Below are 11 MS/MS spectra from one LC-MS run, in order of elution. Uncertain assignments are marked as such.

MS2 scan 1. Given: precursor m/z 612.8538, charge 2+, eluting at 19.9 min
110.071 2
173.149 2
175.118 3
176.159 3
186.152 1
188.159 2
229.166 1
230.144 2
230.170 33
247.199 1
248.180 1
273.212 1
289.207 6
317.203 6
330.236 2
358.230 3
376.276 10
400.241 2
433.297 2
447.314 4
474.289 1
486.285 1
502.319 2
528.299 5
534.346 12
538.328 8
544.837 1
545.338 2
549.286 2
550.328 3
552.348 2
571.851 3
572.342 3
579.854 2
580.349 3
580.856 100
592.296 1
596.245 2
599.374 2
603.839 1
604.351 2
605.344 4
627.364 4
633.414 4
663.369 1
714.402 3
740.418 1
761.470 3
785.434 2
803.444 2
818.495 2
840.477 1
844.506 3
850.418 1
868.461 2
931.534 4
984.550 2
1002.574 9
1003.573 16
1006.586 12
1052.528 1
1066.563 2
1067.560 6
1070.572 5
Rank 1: (tmt)-SM(ox)QVSAK(tmt)
Confidence: strong, 90%
Mass error: -1.6 ppm
Matched intensity: 59%
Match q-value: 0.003
Observed mass: 1223.693 Da
Peptide ends: one end was not made by the enzyme
Assignments:
110.071 2 unknown
173.149 2 unknown
175.118 3 unknown
176.159 3 unknown
186.152 1 unknown
188.159 2 unknown
229.166 1 unknown
230.144 2 unknown
230.170 33 intact tag
247.199 1 unknown
248.180 1 unknown
273.212 1 unknown
289.207 6 a(1)
317.203 6 b(1)
330.236 2 unknown
358.230 3 unknown
376.276 10 y(1)
400.241 2 b(2)-CH4SO
433.297 2 unknown
447.314 4 y(2)
474.289 1 unknown
486.285 1 unknown
502.319 2 unknown
528.299 5 b(3)-CH4SO
534.346 12 y(3)
538.328 8 unknown
544.837 1 unknown
545.338 2 unknown
549.286 2 unknown
550.328 3 unknown
552.348 2 unknown
571.851 3 unknown
572.342 3 unknown
579.854 2 unknown
580.349 3 unknown
580.856 100 precursor-CH4SO^2
592.296 1 b(3)
596.245 2 unknown
599.374 2 unknown
603.839 1 unknown
604.351 2 unknown
605.344 4 unknown
627.364 4 b(4)-CH4SO
633.414 4 y(4)
663.369 1 unknown
714.402 3 b(5)-CH4SO
740.418 1 unknown
761.470 3 y(5)
785.434 2 b(6)-CH4SO
803.444 2 unknown
818.495 2 unknown
840.477 1 unknown
844.506 3 y(6)-CH4SO
850.418 1 unknown
868.461 2 unknown
931.534 4 unknown
984.550 2 unknown
1002.574 9 unknown
1003.573 16 unknown
1006.586 12 unknown
1052.528 1 unknown
1066.563 2 unknown
1067.560 6 unknown
1070.572 5 unknown

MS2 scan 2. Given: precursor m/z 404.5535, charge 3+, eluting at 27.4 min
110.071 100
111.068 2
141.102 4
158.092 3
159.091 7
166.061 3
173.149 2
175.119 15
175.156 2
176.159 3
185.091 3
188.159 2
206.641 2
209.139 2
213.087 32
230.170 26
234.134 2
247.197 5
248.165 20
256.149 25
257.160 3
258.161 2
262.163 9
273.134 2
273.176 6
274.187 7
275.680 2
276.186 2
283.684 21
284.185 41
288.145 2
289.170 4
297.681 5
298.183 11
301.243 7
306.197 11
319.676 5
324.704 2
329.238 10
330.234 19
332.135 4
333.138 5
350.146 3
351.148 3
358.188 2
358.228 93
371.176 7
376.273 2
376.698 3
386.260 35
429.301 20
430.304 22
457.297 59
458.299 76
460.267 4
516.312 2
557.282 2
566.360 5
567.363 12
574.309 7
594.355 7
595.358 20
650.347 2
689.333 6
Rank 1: (tmt)-VGHDNWVR
Confidence: very strong, 99%
Mass error: -1.9 ppm
Matched intensity: 30%
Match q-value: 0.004
Observed mass: 1210.639 Da
Peptide ends: one end was not made by the enzyme
Assignments:
110.071 100 immonium H
111.068 2 unknown
141.102 4 unknown
158.092 3 y(1)-NH3
159.091 7 immonium W
166.061 3 unknown
173.149 2 unknown
175.119 15 y(1)
175.156 2 unknown
176.159 3 unknown
185.091 3 unknown
188.159 2 unknown
206.641 2 unknown
209.139 2 unknown
213.087 32 unknown
230.170 26 intact tag
234.134 2 unknown
247.197 5 unknown
248.165 20 unknown
256.149 25 unknown
257.160 3 y(2)-NH3
258.161 2 unknown
262.163 9 b(3)^2
273.134 2 unknown
273.176 6 unknown
274.187 7 y(2)
275.680 2 unknown
276.186 2 unknown
283.684 21 unknown
284.185 41 unknown
288.145 2 unknown
289.170 4 unknown
297.681 5 unknown
298.183 11 unknown
301.243 7 a(1)
306.197 11 unknown
319.676 5 b(4)^2
324.704 2 unknown
329.238 10 b(1)
330.234 19 unknown
332.135 4 unknown
333.138 5 unknown
350.146 3 unknown
351.148 3 unknown
358.188 2 unknown
358.228 93 unknown
371.176 7 unknown
376.273 2 unknown
376.698 3 b(5)^2
386.260 35 b(2)
429.301 20 unknown
430.304 22 unknown
457.297 59 unknown
458.299 76 unknown
460.267 4 y(3)
516.312 2 unknown
557.282 2 y(4)-NH3
566.360 5 unknown
567.363 12 unknown
574.309 7 y(4)
594.355 7 unknown
595.358 20 unknown
650.347 2 unknown
689.333 6 y(5)

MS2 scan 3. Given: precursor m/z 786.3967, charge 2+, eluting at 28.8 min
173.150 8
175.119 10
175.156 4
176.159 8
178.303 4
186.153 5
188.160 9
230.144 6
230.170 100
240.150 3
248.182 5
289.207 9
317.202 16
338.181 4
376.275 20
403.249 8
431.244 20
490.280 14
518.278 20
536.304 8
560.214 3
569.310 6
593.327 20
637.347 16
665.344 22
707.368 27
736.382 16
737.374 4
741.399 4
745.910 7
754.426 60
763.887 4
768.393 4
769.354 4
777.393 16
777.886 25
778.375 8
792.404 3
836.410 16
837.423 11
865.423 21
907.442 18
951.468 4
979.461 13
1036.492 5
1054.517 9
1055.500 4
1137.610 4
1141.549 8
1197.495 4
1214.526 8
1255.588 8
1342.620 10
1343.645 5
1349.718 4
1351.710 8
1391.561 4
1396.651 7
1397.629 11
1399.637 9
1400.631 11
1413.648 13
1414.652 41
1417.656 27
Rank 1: (tmt)-SNSFAENGC(cam)K(tmt)
Confidence: very strong, 99%
Mass error: -1.7 ppm
Matched intensity: 58%
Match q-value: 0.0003
Observed mass: 1570.779 Da
Peptide ends: one end was not made by the enzyme
Assignments:
173.150 8 unknown
175.119 10 unknown
175.156 4 unknown
176.159 8 unknown
178.303 4 unknown
186.153 5 unknown
188.160 9 unknown
230.144 6 unknown
230.170 100 intact tag
240.150 3 unknown
248.182 5 unknown
289.207 9 a(1)
317.202 16 b(1)
338.181 4 unknown
376.275 20 y(1)
403.249 8 a(2)
431.244 20 b(2)
490.280 14 a(3)
518.278 20 b(3)
536.304 8 y(2)
560.214 3 unknown
569.310 6 unknown
593.327 20 y(3)
637.347 16 a(4)
665.344 22 b(4)
707.368 27 y(4)
736.382 16 b(5)
737.374 4 unknown
741.399 4 unknown
745.910 7 unknown
754.426 60 unknown
763.887 4 unknown
768.393 4 unknown
769.354 4 unknown
777.393 16 precursor-H2O^2
777.886 25 precursor-NH3^2
778.375 8 unknown
792.404 3 unknown
836.410 16 y(5)
837.423 11 a(6)
865.423 21 b(6)
907.442 18 y(6)
951.468 4 a(7)
979.461 13 b(7)
1036.492 5 b(8)
1054.517 9 y(7)
1055.500 4 unknown
1137.610 4 unknown
1141.549 8 y(8)
1197.495 4 unknown
1214.526 8 unknown
1255.588 8 y(9)
1342.620 10 unknown
1343.645 5 unknown
1349.718 4 unknown
1351.710 8 unknown
1391.561 4 unknown
1396.651 7 unknown
1397.629 11 unknown
1399.637 9 unknown
1400.631 11 unknown
1413.648 13 unknown
1414.652 41 unknown
1417.656 27 unknown

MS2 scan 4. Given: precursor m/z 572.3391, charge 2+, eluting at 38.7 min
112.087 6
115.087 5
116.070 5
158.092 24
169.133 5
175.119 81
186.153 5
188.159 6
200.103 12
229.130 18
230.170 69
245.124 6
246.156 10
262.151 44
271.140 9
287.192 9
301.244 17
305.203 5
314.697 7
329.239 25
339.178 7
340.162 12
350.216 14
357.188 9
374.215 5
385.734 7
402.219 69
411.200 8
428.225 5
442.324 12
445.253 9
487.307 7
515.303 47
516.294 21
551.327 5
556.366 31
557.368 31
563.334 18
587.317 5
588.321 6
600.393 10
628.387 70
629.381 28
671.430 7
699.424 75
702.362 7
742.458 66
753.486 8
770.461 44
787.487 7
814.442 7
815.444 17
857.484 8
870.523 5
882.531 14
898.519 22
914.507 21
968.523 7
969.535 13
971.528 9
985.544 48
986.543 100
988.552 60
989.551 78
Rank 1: (tmt)-GDLIAAQAR
Confidence: weak, 50%
Other possibilities: (tmt)-GDLLAAQAR [weak, 50%]
Observed mass: 1142.664 Da
Assignments, taking the likeliest candidate:
112.087 6 immonium R-NH3
115.087 5 unknown
116.070 5 unknown
158.092 24 y(1)-NH3
169.133 5 unknown
175.119 81 y(1)
186.153 5 unknown
188.159 6 unknown
200.103 12 int. AQ
229.130 18 y(2)-NH3
230.170 69 intact tag
245.124 6 unknown
246.156 10 y(2)
262.151 44 unknown
271.140 9 int. AAQ
287.192 9 b(1)
301.244 17 unknown
305.203 5 unknown
314.697 7 unknown
329.239 25 unknown
339.178 7 unknown
340.162 12 unknown
350.216 14 unknown
357.188 9 y(3)-NH3
374.215 5 y(3)
385.734 7 unknown
402.219 69 b(2)
411.200 8 unknown
428.225 5 y(4)-NH3
442.324 12 unknown
445.253 9 y(4)
487.307 7 a(3)
515.303 47 b(3)
516.294 21 y(5)
551.327 5 unknown
556.366 31 unknown
557.368 31 unknown
563.334 18 precursor-H2O^2
587.317 5 unknown
588.321 6 unknown
600.393 10 a(4)
628.387 70 b(4)
629.381 28 unknown
671.430 7 a(5)
699.424 75 b(5)
702.362 7 unknown
742.458 66 y(7)
753.486 8 unknown
770.461 44 b(6)
787.487 7 unknown
814.442 7 unknown
815.444 17 unknown
857.484 8 y(8)
870.523 5 a(7)
882.531 14 unknown
898.519 22 b(7)
914.507 21 unknown
968.523 7 unknown
969.535 13 unknown
971.528 9 unknown
985.544 48 unknown
986.543 100 unknown
988.552 60 unknown
989.551 78 unknown

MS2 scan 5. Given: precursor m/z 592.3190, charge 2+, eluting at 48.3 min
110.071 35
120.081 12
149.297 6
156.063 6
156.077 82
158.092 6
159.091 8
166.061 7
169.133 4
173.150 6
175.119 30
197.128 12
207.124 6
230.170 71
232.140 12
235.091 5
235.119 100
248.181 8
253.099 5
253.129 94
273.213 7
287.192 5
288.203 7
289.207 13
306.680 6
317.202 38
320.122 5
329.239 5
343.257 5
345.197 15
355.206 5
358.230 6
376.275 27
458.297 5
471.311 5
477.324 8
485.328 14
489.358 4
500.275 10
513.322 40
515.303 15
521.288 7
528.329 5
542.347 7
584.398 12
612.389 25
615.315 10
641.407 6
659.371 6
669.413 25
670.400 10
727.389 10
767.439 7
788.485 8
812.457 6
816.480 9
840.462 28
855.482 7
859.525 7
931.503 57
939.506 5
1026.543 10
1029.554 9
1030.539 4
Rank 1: (tmt)-SPVVGFDPH
Confidence: very strong, 99%
Mass error: -0.1 ppm
Matched intensity: 64%
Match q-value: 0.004
Observed mass: 1182.623 Da
Peptide ends: one end was not made by the enzyme
Assignments:
110.071 35 immonium H
120.081 12 immonium F
149.297 6 unknown
156.063 6 unknown
156.077 82 y(1)
158.092 6 unknown
159.091 8 unknown
166.061 7 unknown
169.133 4 int. PV-CO
173.150 6 unknown
175.119 30 unknown
197.128 12 int. PV
207.124 6 unknown
230.170 71 intact tag
232.140 12 unknown
235.091 5 unknown
235.119 100 y(2)-H2O
248.181 8 unknown
253.099 5 unknown
253.129 94 y(2)
273.213 7 unknown
287.192 5 unknown
288.203 7 unknown
289.207 13 a(1)
306.680 6 unknown
317.202 38 b(1)
320.122 5 int. GFD
329.239 5 unknown
343.257 5 unknown
345.197 15 unknown
355.206 5 unknown
358.230 6 unknown
376.275 27 unknown
458.297 5 unknown
471.311 5 unknown
477.324 8 unknown
485.328 14 a(3)
489.358 4 unknown
500.275 10 unknown
513.322 40 b(3)
515.303 15 unknown
521.288 7 unknown
528.329 5 unknown
542.347 7 unknown
584.398 12 a(4)
612.389 25 b(4)
615.315 10 int. PVVGFD
641.407 6 unknown
659.371 6 unknown
669.413 25 b(5)
670.400 10 unknown
727.389 10 unknown
767.439 7 unknown
788.485 8 a(6)
812.457 6 unknown
816.480 9 b(6)
840.462 28 unknown
855.482 7 unknown
859.525 7 unknown
931.503 57 b(7)
939.506 5 unknown
1026.543 10 unknown
1029.554 9 unknown
1030.539 4 unknown

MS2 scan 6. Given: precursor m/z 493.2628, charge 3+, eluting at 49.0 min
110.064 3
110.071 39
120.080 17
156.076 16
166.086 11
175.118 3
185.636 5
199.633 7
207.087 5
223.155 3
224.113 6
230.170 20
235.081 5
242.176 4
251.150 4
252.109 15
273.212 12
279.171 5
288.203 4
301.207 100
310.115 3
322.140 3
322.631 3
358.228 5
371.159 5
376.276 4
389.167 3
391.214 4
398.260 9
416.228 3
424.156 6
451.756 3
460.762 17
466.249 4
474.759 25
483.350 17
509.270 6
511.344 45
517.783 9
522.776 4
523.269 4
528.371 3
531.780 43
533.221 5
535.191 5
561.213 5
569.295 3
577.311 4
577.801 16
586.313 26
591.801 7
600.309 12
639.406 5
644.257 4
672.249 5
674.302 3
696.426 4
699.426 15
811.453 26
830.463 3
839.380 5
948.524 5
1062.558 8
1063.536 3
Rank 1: (tmt)-APLQGDHNHLF
Confidence: very strong, 99%
Mass error: -0.7 ppm
Matched intensity: 68%
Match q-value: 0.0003
Observed mass: 1476.767 Da
Peptide ends: one end was not made by the enzyme
Assignments:
110.064 3 unknown
110.071 39 immonium H
120.080 17 immonium F
156.076 16 unknown
166.086 11 y(1)
175.118 3 unknown
185.636 5 unknown
199.633 7 unknown
207.087 5 unknown
223.155 3 int. HL-CO
224.113 6 int. HN-CO
230.170 20 intact tag
235.081 5 unknown
242.176 4 unknown
251.150 4 int. HL
252.109 15 int. HN
273.212 12 a(1)
279.171 5 y(2)
288.203 4 unknown
301.207 100 b(1)
310.115 3 int. GDH
322.140 3 unknown
322.631 3 unknown
358.228 5 unknown
371.159 5 unknown
376.276 4 unknown
389.167 3 int. HNH
391.214 4 unknown
398.260 9 b(2)
416.228 3 y(3)
424.156 6 int. GDHN
451.756 3 unknown
460.762 17 unknown
466.249 4 b(7)-NH3^2
474.759 25 b(7)^2
483.350 17 a(3)
509.270 6 unknown
511.344 45 b(3)
517.783 9 unknown
522.776 4 b(8)-H2O^2
523.269 4 b(8)-NH3^2
528.371 3 unknown
531.780 43 b(8)^2
533.221 5 unknown
535.191 5 unknown
561.213 5 unknown
569.295 3 unknown
577.311 4 unknown
577.801 16 unknown
586.313 26 unknown
591.801 7 b(9)-NH3^2
600.309 12 b(9)^2
639.406 5 b(4)
644.257 4 unknown
672.249 5 unknown
674.302 3 unknown
696.426 4 b(5)
699.426 15 unknown
811.453 26 b(6)
830.463 3 unknown
839.380 5 y(7)
948.524 5 unknown
1062.558 8 b(8)
1063.536 3 unknown

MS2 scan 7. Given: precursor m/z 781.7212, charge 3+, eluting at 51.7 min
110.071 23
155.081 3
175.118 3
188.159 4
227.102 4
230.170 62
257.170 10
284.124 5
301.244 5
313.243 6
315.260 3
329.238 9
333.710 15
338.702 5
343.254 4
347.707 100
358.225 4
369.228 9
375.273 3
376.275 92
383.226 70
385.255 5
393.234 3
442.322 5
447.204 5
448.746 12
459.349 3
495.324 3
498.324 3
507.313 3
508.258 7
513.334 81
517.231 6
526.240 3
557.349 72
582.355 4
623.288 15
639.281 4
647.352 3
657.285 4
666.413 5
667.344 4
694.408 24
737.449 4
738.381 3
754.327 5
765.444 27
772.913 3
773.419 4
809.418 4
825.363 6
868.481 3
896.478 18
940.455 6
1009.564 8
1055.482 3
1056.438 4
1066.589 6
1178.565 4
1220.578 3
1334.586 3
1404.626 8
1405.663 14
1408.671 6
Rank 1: (tmt)-VLDHAMIGPEGTDNC(triox)HK(tmt)
Confidence: strong, 85%
Mass error: +0.7 ppm
Matched intensity: 79%
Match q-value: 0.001
Observed mass: 2342.142 Da
Assignments:
110.071 23 immonium H
155.081 3 int. GP
175.118 3 unknown
188.159 4 unknown
227.102 4 int. PE
230.170 62 intact tag
257.170 10 y(2)^2
284.124 5 int. GPE
301.244 5 a(1)
313.243 6 unknown
315.260 3 unknown
329.238 9 b(1)
333.710 15 unknown
338.702 5 b(4)-H2O^2
343.254 4 unknown
347.707 100 b(4)^2
358.225 4 unknown
369.228 9 unknown
375.273 3 unknown
376.275 92 y(1)
383.226 70 b(5)^2
385.255 5 unknown
393.234 3 unknown
442.322 5 b(2)
447.204 5 y(5)^2
448.746 12 b(6)^2
459.349 3 unknown
495.324 3 y(2)-H2O
498.324 3 unknown
507.313 3 unknown
508.258 7 unknown
513.334 81 y(2)
517.231 6 y(7)-H2O^2
526.240 3 y(7)^2
557.349 72 b(3)
582.355 4 unknown
623.288 15 unknown
639.281 4 y(9)^2
647.352 3 unknown
657.285 4 unknown
666.413 5 a(4)
667.344 4 unknown
694.408 24 b(4)
737.449 4 a(5)
738.381 3 unknown
754.327 5 unknown
765.444 27 b(5)
772.913 3 unknown
773.419 4 unknown
809.418 4 unknown
825.363 6 unknown
868.481 3 unknown
896.478 18 b(6)
940.455 6 unknown
1009.564 8 b(7)
1055.482 3 unknown
1056.438 4 unknown
1066.589 6 b(8)
1178.565 4 unknown
1220.578 3 unknown
1334.586 3 y(10)
1404.626 8 unknown
1405.663 14 unknown
1408.671 6 unknown

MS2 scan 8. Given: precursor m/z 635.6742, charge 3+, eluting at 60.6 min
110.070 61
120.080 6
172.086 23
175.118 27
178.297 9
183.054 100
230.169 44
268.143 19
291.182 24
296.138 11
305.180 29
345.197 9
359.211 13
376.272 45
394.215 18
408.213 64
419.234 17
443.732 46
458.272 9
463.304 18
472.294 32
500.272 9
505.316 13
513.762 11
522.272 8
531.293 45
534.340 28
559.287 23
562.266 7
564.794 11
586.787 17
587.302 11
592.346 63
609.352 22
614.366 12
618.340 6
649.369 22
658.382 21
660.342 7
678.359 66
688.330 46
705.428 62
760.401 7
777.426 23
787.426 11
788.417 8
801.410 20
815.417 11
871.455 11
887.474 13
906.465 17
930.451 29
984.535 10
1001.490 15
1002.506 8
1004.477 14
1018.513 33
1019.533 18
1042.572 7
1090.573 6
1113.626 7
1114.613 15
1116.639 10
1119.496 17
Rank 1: (tmt)-SVDFHALEQDASK(tmt)
Confidence: very strong, 99%
Mass error: -2.0 ppm
Matched intensity: 37%
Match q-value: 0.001
Observed mass: 1904.001 Da
Peptide ends: one end was not made by the enzyme
Assignments:
110.070 61 immonium H
120.080 6 immonium F
172.086 23 unknown
175.118 27 unknown
178.297 9 unknown
183.054 100 unknown
230.169 44 intact tag
268.143 19 unknown
291.182 24 unknown
296.138 11 unknown
305.180 29 unknown
345.197 9 unknown
359.211 13 unknown
376.272 45 y(1)
394.215 18 unknown
408.213 64 b(5)^2
419.234 17 unknown
443.732 46 b(6)^2
458.272 9 unknown
463.304 18 y(2)
472.294 32 unknown
500.272 9 b(7)^2
505.316 13 unknown
513.762 11 unknown
522.272 8 unknown
531.293 45 b(3)
534.340 28 y(3)
559.287 23 unknown
562.266 7 unknown
564.794 11 b(8)^2
586.787 17 unknown
587.302 11 unknown
592.346 63 unknown
609.352 22 unknown
614.366 12 unknown
618.340 6 unknown
649.369 22 y(4)
658.382 21 unknown
660.342 7 unknown
678.359 66 b(4)
688.330 46 unknown
705.428 62 unknown
760.401 7 y(5)-NH3
777.426 23 y(5)
787.426 11 a(5)
788.417 8 unknown
801.410 20 unknown
815.417 11 b(5)
871.455 11 unknown
887.474 13 unknown
906.465 17 y(6)
930.451 29 unknown
984.535 10 unknown
1001.490 15 unknown
1002.506 8 unknown
1004.477 14 unknown
1018.513 33 unknown
1019.533 18 unknown
1042.572 7 unknown
1090.573 6 unknown
1113.626 7 unknown
1114.613 15 unknown
1116.639 10 unknown
1119.496 17 unknown

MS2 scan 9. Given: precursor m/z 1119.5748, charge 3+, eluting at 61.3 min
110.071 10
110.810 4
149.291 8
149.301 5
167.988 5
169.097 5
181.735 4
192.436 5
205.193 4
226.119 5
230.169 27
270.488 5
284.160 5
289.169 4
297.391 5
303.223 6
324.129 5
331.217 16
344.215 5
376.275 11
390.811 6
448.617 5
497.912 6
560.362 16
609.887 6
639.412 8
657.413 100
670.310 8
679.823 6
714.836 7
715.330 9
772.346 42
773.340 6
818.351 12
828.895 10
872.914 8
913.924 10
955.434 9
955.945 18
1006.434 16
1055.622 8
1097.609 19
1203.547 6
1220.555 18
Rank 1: (tmt)-TPC(cam)DDTSLTHADLSTTLVTPQSQPPSK(tmt) isolated at M+1
Confidence: strong, 90%
Matched intensity: 69%
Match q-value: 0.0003
Observed mass: 3355.703 Da (M+1 peak)
Assignments:
110.071 10 immonium H
110.810 4 unknown
149.291 8 unknown
149.301 5 unknown
167.988 5 unknown
169.097 5 unknown
181.735 4 unknown
192.436 5 unknown
205.193 4 unknown
226.119 5 int. PQ
230.169 27 intact tag
270.488 5 unknown
284.160 5 unknown
289.169 4 unknown
297.391 5 unknown
303.223 6 a(1)
324.129 5 int. HAD
331.217 16 b(1)
344.215 5 unknown
376.275 11 y(1)
390.811 6 unknown
448.617 5 unknown
497.912 6 unknown
560.362 16 y(3)
609.887 6 unknown
639.412 8 y(4)-H2O
657.413 100 y(4)
670.310 8 b(10)-H2O^2
679.823 6 unknown
714.836 7 b(11)^2
715.330 9 unknown
772.346 42 b(12)^2
773.340 6 unknown
818.351 12 b(5)
828.895 10 b(13)^2
872.914 8 unknown
913.924 10 b(15)-H2O^2
955.434 9 unknown
955.945 18 unknown
1006.434 16 b(7)
1055.622 8 unknown
1097.609 19 y(8)
1203.547 6 unknown
1220.555 18 b(9)

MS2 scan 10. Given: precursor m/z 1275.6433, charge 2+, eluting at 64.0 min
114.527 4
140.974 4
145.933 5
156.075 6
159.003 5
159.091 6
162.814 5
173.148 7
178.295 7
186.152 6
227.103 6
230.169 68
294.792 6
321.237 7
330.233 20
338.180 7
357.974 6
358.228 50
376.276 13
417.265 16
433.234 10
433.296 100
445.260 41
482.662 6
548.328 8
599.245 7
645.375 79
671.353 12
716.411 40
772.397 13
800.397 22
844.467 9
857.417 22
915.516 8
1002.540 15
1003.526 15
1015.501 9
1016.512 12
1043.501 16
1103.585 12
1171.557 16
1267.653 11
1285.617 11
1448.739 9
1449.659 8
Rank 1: (tmt)-QSPEEGWQLYTSAQAPDGK(tmt)
Confidence: very strong, 99%
Mass error: -3.3 ppm
Matched intensity: 79%
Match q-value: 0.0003
Observed mass: 2549.272 Da
Peptide ends: one end was not made by the enzyme
Assignments:
114.527 4 unknown
140.974 4 unknown
145.933 5 unknown
156.075 6 unknown
159.003 5 unknown
159.091 6 immonium W
162.814 5 unknown
173.148 7 unknown
178.295 7 unknown
186.152 6 unknown
227.103 6 int. PE
230.169 68 intact tag
294.792 6 unknown
321.237 7 unknown
330.233 20 a(1)
338.180 7 unknown
357.974 6 unknown
358.228 50 b(1)
376.276 13 y(1)
417.265 16 a(2)
433.234 10 unknown
433.296 100 y(2)
445.260 41 b(2)
482.662 6 unknown
548.328 8 y(3)
599.245 7 int. PEEGW
645.375 79 y(4)
671.353 12 b(4)
716.411 40 y(5)
772.397 13 a(5)
800.397 22 b(5)
844.467 9 y(6)
857.417 22 b(6)
915.516 8 y(7)
1002.540 15 y(8)
1003.526 15 unknown
1015.501 9 a(7)
1016.512 12 unknown
1043.501 16 b(7)
1103.585 12 y(9)
1171.557 16 b(8)
1267.653 11 unknown
1285.617 11 unknown
1448.739 9 unknown
1449.659 8 unknown

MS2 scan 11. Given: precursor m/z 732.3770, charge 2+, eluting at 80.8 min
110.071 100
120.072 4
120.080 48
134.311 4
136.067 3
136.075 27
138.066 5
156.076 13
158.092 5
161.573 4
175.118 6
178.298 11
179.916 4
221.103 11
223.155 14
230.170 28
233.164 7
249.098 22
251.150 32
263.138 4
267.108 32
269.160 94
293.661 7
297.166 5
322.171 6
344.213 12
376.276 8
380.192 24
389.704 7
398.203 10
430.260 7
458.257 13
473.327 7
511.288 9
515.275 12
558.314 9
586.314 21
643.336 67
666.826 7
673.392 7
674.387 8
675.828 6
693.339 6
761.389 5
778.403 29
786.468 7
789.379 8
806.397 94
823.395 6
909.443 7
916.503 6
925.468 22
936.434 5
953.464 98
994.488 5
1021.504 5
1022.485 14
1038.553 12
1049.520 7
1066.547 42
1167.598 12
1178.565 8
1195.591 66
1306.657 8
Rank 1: (tmt)-NNGAGYFLEHL
Confidence: very strong, 99%
Mass error: -0.9 ppm
Matched intensity: 80%
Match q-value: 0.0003
Observed mass: 1462.739 Da
Peptide ends: one end was not made by the enzyme
Assignments:
110.071 100 immonium H
120.072 4 unknown
120.080 48 immonium F
134.311 4 unknown
136.067 3 unknown
136.075 27 immonium Y
138.066 5 unknown
156.076 13 unknown
158.092 5 unknown
161.573 4 unknown
175.118 6 unknown
178.298 11 unknown
179.916 4 unknown
221.103 11 unknown
223.155 14 unknown
230.170 28 intact tag
233.164 7 unknown
249.098 22 int. EH-H2O
251.150 32 y(2)-H2O
263.138 4 unknown
267.108 32 int. EH
269.160 94 y(2)
293.661 7 unknown
297.166 5 unknown
322.171 6 unknown
344.213 12 b(1)
376.276 8 unknown
380.192 24 y(3)-H2O
389.704 7 unknown
398.203 10 y(3)
430.260 7 a(2)
458.257 13 b(2)
473.327 7 unknown
511.288 9 y(4)
515.275 12 b(3)
558.314 9 unknown
586.314 21 b(4)
643.336 67 b(5)
666.826 7 b(10)^2
673.392 7 unknown
674.387 8 unknown
675.828 6 unknown
693.339 6 unknown
761.389 5 unknown
778.403 29 a(6)
786.468 7 unknown
789.379 8 b(6)-NH3
806.397 94 b(6)
823.395 6 unknown
909.443 7 unknown
916.503 6 unknown
925.468 22 a(7)
936.434 5 b(7)-NH3
953.464 98 b(7)
994.488 5 unknown
1021.504 5 unknown
1022.485 14 unknown
1038.553 12 a(8)
1049.520 7 b(8)-NH3
1066.547 42 b(8)
1167.598 12 a(9)
1178.565 8 b(9)-NH3
1195.591 66 b(9)
1306.657 8 unknown

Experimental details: The study covers Homo sapiens and Mus musculus. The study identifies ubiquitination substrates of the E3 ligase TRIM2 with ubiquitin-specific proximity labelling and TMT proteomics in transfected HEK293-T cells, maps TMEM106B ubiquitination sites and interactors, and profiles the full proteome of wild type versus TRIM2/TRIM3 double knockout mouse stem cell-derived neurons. Conditions of this sample: method: TMT isobaric labelling, high pH reversed-phase fractionation, nanoLC-MS/MS DDA; fraction: fraction 10. Proteolytic enzyme: trypsin. These are HCD spectra.